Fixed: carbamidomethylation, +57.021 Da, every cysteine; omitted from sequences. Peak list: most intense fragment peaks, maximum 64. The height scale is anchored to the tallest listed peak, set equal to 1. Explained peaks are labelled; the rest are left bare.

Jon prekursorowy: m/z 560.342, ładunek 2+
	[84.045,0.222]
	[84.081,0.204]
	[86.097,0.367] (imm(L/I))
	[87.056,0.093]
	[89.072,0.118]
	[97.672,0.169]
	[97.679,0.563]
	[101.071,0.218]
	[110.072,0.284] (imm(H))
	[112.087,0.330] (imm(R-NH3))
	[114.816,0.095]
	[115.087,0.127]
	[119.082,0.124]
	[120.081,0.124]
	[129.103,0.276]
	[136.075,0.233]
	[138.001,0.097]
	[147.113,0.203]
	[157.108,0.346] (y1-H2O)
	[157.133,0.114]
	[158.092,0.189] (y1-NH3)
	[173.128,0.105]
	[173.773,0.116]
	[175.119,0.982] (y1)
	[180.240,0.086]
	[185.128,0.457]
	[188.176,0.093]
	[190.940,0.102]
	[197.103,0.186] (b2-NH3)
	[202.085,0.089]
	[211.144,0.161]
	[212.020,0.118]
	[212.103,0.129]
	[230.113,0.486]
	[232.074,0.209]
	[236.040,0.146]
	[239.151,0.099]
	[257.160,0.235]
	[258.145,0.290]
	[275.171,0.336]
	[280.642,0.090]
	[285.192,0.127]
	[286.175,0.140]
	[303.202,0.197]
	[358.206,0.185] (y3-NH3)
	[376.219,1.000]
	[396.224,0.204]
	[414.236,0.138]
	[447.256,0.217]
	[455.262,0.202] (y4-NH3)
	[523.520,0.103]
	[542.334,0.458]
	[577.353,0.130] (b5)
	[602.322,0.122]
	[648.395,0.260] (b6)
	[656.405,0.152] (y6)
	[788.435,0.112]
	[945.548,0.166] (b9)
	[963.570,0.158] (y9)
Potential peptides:
#1 RGHLLAPLSR (confidence 98%)
PTMs: none | Molecular formula: C49H86N18O12 | Theoretical neutral mass: 1118.6673 Da | Explained intensity: 30% | Bond coverage: 5 of 9 | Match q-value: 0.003 | Protein: Mitochondrial RNA binding complex 1 subunit (LtaPh_3327400, A0A640KWS6) | Observed mass: 1118.669 Da

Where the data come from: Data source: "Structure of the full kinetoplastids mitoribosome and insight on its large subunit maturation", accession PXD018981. The study's record names Leishmania tarentolae and Trypanosoma cruzi cruzi. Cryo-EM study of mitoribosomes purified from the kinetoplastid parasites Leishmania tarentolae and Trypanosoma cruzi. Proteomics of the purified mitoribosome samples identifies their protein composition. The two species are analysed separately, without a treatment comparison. The proteins had been digested by trypsin. Instrument: Q Exactive, HCD.